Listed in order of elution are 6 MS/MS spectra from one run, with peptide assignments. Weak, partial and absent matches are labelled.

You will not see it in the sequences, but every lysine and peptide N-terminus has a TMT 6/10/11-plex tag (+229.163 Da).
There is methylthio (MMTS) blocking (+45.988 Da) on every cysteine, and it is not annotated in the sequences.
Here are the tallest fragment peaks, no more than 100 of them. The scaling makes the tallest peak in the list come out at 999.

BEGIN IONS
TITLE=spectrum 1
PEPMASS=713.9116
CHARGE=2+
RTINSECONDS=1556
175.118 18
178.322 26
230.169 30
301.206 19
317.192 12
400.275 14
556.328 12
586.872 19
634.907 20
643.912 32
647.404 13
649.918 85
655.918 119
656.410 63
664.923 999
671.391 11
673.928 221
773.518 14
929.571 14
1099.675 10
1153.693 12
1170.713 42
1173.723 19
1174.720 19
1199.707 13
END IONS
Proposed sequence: AVSS[+79.9663]KVAAR (55%); alternatively AVS[+79.9663]SKVAAR (45%)
These differ only in where the modification sits.
Measured neutral mass: 1425.809 Da
Fragment matches (top candidate): 175.118 y1, 230.169 cleaved tag, 301.206 b1, 317.192 y3, 400.275 b2, 556.328 b4-H3PO4, 664.923 precursor-H3PO4(2+), 773.518 y5, 929.571 y7-H3PO4

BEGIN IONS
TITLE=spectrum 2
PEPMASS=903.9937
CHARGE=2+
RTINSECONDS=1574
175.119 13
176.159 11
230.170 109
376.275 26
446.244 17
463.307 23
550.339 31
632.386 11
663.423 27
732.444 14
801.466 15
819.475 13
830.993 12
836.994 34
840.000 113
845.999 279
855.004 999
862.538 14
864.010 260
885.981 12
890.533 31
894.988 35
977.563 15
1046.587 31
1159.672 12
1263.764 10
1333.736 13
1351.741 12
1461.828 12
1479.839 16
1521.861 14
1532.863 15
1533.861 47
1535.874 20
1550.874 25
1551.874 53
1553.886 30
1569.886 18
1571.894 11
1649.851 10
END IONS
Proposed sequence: SESKSS[+79.9663]ISSK (98%)
Bond coverage: 7 of 9 | Protein match: Junctophilin-1 (Jph1, Q9ET80) | Measured neutral mass: 1805.973 Da | Stretches of unproven order: S1-E2, S3-K4
Fragment matches: 230.170 cleaved tag, 376.275 y1, 446.244 b2, 463.307 y2, 550.339 y3, 632.386 y8-H3PO4(2+), 663.423 y4, 732.444 y5-H3PO4, 819.475 y6-H3PO4, 855.004 precursor-H3PO4(2+), 862.538 a4, 890.533 b4, 894.988 precursor-H2O(2+), 977.563 b5, 1046.587 b6-H3PO4, 1159.672 b7-H3PO4, 1263.764 y8-H3PO4, 1333.736 b9-H3PO4

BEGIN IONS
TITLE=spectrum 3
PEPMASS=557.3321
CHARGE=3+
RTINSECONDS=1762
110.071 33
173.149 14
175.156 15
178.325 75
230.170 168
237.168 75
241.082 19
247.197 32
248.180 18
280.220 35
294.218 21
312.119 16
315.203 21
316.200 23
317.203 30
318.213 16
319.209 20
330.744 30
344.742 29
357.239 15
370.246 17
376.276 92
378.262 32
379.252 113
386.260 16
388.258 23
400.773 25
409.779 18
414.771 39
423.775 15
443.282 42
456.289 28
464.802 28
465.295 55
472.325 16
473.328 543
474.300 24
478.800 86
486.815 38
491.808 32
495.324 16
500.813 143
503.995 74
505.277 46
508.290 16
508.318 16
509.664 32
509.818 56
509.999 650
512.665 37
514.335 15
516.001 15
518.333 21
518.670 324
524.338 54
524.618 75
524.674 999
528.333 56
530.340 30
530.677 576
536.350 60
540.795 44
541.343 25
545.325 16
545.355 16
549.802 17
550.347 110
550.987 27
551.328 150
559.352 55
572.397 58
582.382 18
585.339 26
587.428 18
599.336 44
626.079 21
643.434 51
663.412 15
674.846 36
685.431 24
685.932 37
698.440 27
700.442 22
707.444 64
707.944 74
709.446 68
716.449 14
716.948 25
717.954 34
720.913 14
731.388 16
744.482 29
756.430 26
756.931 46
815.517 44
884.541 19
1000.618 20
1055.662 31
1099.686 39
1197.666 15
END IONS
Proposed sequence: KTS[+79.9663]ATAVPK (98%)
Bond coverage: 8 of 8 | Protein match: Nascent polypeptide-associated complex subunit alpha, muscle-specific form (Naca, P70670) | Measured neutral mass: 1668.974 Da | Stretches of unproven order: none
Fragment matches: 230.170 cleaved tag, 237.168 y2(2+), 294.218 b1(2+), 344.742 b2(2+), 376.276 y1, 379.252 b3-H3PO4(2+), 414.771 b4-H3PO4(2+), 465.295 b5-H3PO4(2+), 473.328 y2, 500.813 b6-H3PO4(2+), 505.277 b5-H2O(2+), 524.674 precursor-H3PO4(3+), 540.795 b6-H2O(2+), 549.802 b6(2+), 550.347 b7-H3PO4(2+), 551.328 precursor-H2O(3+), 572.397 y3, 587.428 b1, 599.336 b7(2+), 643.434 y4, 744.482 y5, 815.517 y6, 884.541 y7-H3PO4, 1000.618 b6-H3PO4, 1099.686 b7-H3PO4, 1197.666 b7

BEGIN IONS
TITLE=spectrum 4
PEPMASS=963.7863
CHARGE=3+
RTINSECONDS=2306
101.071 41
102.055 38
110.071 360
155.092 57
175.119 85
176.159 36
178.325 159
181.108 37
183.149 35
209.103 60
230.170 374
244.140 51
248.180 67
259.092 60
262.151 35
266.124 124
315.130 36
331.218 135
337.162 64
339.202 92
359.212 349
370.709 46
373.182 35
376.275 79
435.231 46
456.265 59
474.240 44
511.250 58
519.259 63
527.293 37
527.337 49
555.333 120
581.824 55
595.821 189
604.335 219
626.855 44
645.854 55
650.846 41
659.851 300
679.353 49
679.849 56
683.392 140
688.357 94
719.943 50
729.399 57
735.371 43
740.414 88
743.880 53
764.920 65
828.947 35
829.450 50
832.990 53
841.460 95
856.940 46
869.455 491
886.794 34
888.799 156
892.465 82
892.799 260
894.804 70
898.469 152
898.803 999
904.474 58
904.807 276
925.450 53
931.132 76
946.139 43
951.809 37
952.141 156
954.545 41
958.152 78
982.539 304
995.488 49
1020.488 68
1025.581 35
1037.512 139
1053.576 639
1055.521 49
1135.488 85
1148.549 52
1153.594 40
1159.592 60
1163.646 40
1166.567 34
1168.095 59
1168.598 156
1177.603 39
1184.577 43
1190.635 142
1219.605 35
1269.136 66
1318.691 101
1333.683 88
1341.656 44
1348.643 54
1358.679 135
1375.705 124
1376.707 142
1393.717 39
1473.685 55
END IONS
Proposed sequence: EPVQGEIAHQPLQPTGPS[+79.9663]SRES[+79.9663]R (30%); alternatively EPVQGEIAHQPLQPTGPSS[+79.9663]RES[+79.9663]R (25%); alternatively EPVQGEIAHQPLQPTGPS[+79.9663]S[+79.9663]RESR (25%); alternatively EPVQGEIAHQPLQPT[+79.9663]GPS[+79.9663]SRESR (5%)
These differ only in where the modification sits.
Protein match: Histidine-rich calcium-binding protein (Hrc, Q9WVE4) | Measured neutral mass: 2888.337 Da
Fragment matches (top candidate): 101.071 imm Q, 102.055 imm E, 110.071 imm H, 175.119 y1, 230.170 cleaved tag, 244.140 y2-H3PO4, 315.130 int(QGE), 331.218 a1, 337.162 int(AHQ), 339.202 int(QPL), 359.212 b1, 373.182 y3-H3PO4, 456.265 b2, 511.250 int(PVQGE), 527.337 a3, 555.333 b3, 595.821 b9(2+), 650.846 b10-H2O(2+), 659.851 b10(2+), 683.392 b4, 740.414 b5, 764.920 b12(2+), 828.947 b13(2+), 829.450 b13(2+) M+1, 841.460 a6, 869.455 b6, 931.132 precursor-H3PO4(3+), 954.545 a7, 982.539 b7, 1025.581 a8, 1053.576 b8, 1135.488 y10-H3PO4, 1190.635 b9, 1318.691 b10, 1473.685 y13-H3PO4

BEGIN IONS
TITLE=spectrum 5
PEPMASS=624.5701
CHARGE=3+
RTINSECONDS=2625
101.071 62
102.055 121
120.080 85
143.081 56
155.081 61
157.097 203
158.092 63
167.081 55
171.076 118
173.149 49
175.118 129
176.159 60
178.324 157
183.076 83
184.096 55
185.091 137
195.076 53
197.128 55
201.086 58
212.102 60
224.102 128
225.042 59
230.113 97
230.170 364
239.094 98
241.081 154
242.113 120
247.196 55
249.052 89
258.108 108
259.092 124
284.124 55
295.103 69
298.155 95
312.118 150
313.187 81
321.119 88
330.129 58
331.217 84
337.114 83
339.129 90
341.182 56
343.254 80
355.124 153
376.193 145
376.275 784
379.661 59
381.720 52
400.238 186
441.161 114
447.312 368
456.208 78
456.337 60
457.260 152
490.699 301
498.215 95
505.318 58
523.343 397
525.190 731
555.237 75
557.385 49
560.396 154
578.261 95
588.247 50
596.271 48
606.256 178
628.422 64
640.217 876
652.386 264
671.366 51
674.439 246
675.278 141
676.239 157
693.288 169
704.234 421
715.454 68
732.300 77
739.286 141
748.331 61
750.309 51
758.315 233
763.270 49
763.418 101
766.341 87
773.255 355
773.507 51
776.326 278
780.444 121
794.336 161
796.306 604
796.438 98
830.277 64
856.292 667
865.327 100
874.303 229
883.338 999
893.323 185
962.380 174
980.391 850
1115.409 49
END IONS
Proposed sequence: TS[+79.9663]GCSTPSGVDCGSGR (95%)
Bond coverage: 12 of 15 | Protein match: PDZ and LIM domain protein 3 (Pdlim3, A0A1B0GSX6) | Measured neutral mass: 1870.688 Da | Stretches of unproven order: S5-T6, G13-G15
Fragment matches: 157.097 int(GV), 158.092 y1-NH3, 167.081 int(PS-H2O), 175.118 y1, 185.091 int(PS), 224.102 int(PSG-H2O), 230.170 cleaved tag, 242.113 int(PSG), 331.217 b1, 341.182 int(PSGV), 376.193 y4, 400.238 b2-H3PO4, 456.208 int(PSGVD), 457.260 b3-H3PO4, 490.699 y10(2+), 498.215 b2, 525.190 y5, 555.237 b3, 606.256 b4-H3PO4, 640.217 y6, 676.239 a4, 693.288 b5-H3PO4, 704.234 b4, 739.286 y7, 773.255 b5-H2O, 794.336 b6-H3PO4, 796.306 y8, 865.327 y9-H2O, 874.303 b6-H2O, 883.338 y9, 962.380 y10-H2O, 980.391 y10, 1115.409 b9-H2O

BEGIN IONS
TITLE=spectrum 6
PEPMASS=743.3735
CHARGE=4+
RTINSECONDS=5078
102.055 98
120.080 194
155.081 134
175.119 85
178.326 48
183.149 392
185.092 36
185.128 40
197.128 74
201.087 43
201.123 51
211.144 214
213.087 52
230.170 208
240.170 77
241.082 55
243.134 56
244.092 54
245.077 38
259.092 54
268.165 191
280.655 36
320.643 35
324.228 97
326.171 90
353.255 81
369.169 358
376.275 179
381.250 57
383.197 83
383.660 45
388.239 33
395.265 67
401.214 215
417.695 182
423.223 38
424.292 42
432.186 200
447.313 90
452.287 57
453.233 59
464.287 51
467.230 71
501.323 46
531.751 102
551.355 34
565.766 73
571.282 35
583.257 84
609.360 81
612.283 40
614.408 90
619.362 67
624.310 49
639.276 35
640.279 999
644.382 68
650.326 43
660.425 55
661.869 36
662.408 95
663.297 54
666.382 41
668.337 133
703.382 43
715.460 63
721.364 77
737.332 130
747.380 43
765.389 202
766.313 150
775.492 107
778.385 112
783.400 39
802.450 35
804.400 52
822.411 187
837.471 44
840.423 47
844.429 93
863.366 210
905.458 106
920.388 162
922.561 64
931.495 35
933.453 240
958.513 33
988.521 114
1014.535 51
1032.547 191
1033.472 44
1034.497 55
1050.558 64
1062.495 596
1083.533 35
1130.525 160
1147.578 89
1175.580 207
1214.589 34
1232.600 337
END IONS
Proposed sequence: FGCGPPVEIGPILAVDPLGPPTS[+79.9663]PER (90%); alternatively FGCGPPVEIGPILAVDPLGPPT[+79.9663]SPER (10%)
These differ only in where the modification sits.
Bond coverage: 14 of 25 | Protein match: Titin (Ttn, A2ASS6) | Measured neutral mass: 2969.465 Da | Stretches of unproven order: F1-C3, P6-V7, P11-D16, P21-S23, P24-E25
Fragment matches (top candidate): 102.055 imm E, 120.080 imm F, 155.081 int(GP), 175.119 y1, 183.149 int(PI-CO), 185.092 int(DP-CO), 185.128 int(LA), 197.128 int(PV), 211.144 int(PI), 213.087 int(DP), 230.170 cleaved tag, 243.134 int(EI), 268.165 int(IGP), 324.228 int(PIL), 326.171 int(PVE), 381.250 int(IGPI), 383.660 y6(2+), 395.265 int(PILA), 401.214 y3, 423.223 int(PPVE), 432.186 y7(2+), 565.766 y10(2+), 571.282 y5-H3PO4, 583.257 b3, 609.360 int(PILAVD), 612.283 a4, 640.279 b4, 668.337 y6-H3PO4, 737.332 b5, 765.389 y7-H3PO4, 766.313 y6, 822.411 y8-H3PO4, 863.366 y7, 905.458 a7, 920.388 y8, 933.453 b7, 1032.547 y10-H3PO4, 1033.472 y9, 1034.497 a8, 1062.495 b8, 1130.525 y10, 1147.578 y11-H3PO4, 1175.580 b9, 1214.589 b10-H2O, 1232.600 b10

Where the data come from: The sample comes from Mus musculus. The study asks how the natural compound Corylin delays aging in mice, using proteome, phosphoproteome and lysine acetylome profiling of quadriceps, kidney and liver from male and female mice. Young, aged, and aged Corylin-treated mice are compared, with samples multiplexed by TMT 10-plex labeling alongside a pooled reference channel. These runs are the phosphoproteome part. Recorded for this sample: strain: C57BL/6J; material: quadriceps muscle; extract: TiO2 phosphopeptide enrichment (acetyl-lysine flow-through); sex: female; mixed groups: young, aged, aged + Corylin, pooled reference. Enzyme: trypsin. Mass spectrometer: Orbitrap Fusion Lumos.